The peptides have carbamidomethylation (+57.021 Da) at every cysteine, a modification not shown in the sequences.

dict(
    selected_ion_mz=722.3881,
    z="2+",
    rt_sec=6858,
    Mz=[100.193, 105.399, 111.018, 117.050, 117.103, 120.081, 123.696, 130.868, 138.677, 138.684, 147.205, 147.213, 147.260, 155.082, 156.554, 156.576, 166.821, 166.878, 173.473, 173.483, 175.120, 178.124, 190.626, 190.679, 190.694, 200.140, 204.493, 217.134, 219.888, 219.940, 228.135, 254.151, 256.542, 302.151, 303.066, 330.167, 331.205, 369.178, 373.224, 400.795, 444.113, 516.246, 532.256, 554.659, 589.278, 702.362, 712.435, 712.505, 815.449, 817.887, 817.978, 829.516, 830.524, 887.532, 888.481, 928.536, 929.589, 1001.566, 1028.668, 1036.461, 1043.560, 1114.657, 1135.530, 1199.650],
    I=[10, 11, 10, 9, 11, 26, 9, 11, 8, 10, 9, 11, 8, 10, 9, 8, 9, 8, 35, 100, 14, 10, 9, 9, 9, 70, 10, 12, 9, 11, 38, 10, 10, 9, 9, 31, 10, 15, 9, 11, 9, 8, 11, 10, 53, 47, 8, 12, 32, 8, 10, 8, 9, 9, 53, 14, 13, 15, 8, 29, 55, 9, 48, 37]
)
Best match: FPGVDILLGPEMR (prob. 99%)
Formula: C66H106N16O18S
Calculated mass: 1442.7592 Da
Mass error: +1.7 ppm
Explained intensity: 30%
Bonds covered: 9 of 12
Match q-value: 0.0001
Source protein: Carbamoyl phosphate synthase large chain (carB, Q72FQ1)
Taxon: Nitratidesulfovibrio vulgaris
Residues whose order the peaks leave open: F1-P2, P10-M12
Fragment ions:
imm F	120.081
y1	175.120
a2	217.134
int PGV	254.151
b3	302.151
int PGVD	369.178
b5	516.246
y4	532.256
y5	589.278
y6	702.362
y7	815.449
y8	928.536
y9	1043.560
y11	1199.650

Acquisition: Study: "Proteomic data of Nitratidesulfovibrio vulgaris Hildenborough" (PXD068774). Sample: Nitratidesulfovibrio vulgaris str. Hildenborough. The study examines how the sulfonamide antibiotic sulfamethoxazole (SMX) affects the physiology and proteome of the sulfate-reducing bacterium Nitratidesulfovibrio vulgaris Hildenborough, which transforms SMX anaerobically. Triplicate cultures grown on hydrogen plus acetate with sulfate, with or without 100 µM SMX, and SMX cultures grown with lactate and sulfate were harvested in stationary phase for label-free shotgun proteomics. Sample details: strain: Hildenborough DSM 644; material: whole cell pellet; treatment: no sulfamethoxazole; dose: 0 µM; medium: hydrogen, acetate, sulfate; time: day 31, late stationary phase; extract: tryptic digest of crude extract. The digestion used trypsin. The spectra come from Orbitrap Fusion, and fragmentation was by HCD.